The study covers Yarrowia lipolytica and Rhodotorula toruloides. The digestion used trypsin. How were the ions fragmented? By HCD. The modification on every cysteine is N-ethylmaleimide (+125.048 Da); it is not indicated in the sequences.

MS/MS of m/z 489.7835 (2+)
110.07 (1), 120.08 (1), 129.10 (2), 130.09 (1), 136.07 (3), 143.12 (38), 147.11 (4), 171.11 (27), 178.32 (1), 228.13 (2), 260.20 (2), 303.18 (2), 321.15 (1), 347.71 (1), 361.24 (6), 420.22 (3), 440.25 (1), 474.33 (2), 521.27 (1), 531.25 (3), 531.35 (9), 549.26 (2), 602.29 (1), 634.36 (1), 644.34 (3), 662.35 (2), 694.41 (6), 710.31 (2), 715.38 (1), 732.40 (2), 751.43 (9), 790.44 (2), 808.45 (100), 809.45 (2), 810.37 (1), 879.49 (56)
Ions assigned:
ion	m/z
y1-H2O+	129.10
y1-NH3+	130.09
Imm-Y	136.07
a2+	143.12
y1+	147.11
b2+	171.11
b3+	228.13
y2+	260.20
y6++	347.71
y3+	361.24
y9++	440.25
y4+	474.33
y5+	531.35
y6+	694.41
y7+	751.43
y8-H2O+	790.44
y8+	808.45
y9+	879.49
Likeliest peptide: VAGGYGLTLK - confident
PTMs: none
Calculated monoisotopic mass: 977.5546 Da
Precursor error: -2.2 ppm
Backbone bonds with an ion: 9 of 9
Observed mass: 977.552 Da